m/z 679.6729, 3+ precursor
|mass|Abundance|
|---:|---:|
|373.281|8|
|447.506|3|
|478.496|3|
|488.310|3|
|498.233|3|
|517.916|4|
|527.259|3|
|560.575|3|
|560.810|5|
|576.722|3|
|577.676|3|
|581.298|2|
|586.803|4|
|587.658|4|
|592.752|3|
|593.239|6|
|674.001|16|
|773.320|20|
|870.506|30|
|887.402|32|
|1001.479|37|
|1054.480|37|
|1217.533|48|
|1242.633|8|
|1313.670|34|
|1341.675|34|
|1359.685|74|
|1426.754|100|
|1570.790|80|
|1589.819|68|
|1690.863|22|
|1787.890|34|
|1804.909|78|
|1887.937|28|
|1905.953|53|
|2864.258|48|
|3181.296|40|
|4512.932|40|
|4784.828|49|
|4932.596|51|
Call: MTNTYIAAGEDRPEDIIK
Probability: 99%
Modifications: none | Formula: C87H141N23O31S | Calculated monoisotopic mass: 2035.9885 Da | Intensity explained: 44% | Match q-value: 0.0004 | From protein: Regulatory protease, U62 family (CD630_28670, Q183V5) | Position in protein: 345-362 | Precursor neutral mass: 2035.997 Da
Explained peaks: [(373.28, "y3"), (488.31, "y4"), (870.51, "y7"), (1242.63, "y11"), (1313.67, "y12"), (1426.75, "y13"), (1589.82, "y14"), (1690.86, "y15"), (1804.91, "y16"), (1905.95, "y17"), (1787.89, "y16-NH3"), (1887.94, "y17-H2O"), (593.24, "b5-H2O"), (674.00, "prec-NH3+++"), (498.23, "int. EDRP")]

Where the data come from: Source organism: Clostridioides difficile 630. Sample details: strain: 630; method: 15N metabolic labelling; ZIC-HILIC fractionation; nanoLC FT-ICR MS/MS. The peptides result from digestion with trypsin.